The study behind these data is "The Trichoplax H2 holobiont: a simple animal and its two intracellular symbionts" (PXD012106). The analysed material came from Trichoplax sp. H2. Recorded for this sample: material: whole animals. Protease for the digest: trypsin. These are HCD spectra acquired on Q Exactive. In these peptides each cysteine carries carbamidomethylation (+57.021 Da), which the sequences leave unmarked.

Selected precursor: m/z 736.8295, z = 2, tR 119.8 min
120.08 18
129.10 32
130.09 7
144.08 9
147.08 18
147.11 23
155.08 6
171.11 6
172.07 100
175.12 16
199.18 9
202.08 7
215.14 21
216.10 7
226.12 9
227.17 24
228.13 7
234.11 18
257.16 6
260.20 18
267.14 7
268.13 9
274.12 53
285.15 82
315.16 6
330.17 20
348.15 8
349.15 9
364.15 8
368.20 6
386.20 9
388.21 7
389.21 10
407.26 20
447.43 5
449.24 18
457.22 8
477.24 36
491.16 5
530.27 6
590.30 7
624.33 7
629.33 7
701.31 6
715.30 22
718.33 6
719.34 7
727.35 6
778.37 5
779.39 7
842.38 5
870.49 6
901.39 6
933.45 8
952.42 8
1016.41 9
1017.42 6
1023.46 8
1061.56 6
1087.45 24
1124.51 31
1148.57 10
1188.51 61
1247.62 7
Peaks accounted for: 129.10 y1-H2O, 130.09 y1-NH3, 144.08 a2, 147.11 y1, 171.11 GI internal, 172.07 b2, 215.14 IT internal, 257.16 a3, 267.14 b3-H2O, 268.13 b3-NH3, 285.15 b3, 386.20 b4, 457.22 y3, 715.30 y5, 901.39 y7, 1023.46 y9-CH4SO, 1087.45 y9, 1124.51 y10-CH4SO, 1188.51 y10
Peptide matches:
1. NGITADSVEEM(+15.99)YK, probability 0.99
Modifications: oxidation on M11; Elemental formula: C61H97N15O25S; Precursor mass error: -3.8 ppm; Share of listed intensity explained: 49%; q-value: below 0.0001; Protein: Large ribosomal subunit protein uL18 (TRIADDRAFT_37180, B3RNF8); Precursor neutral mass: 1471.644 Da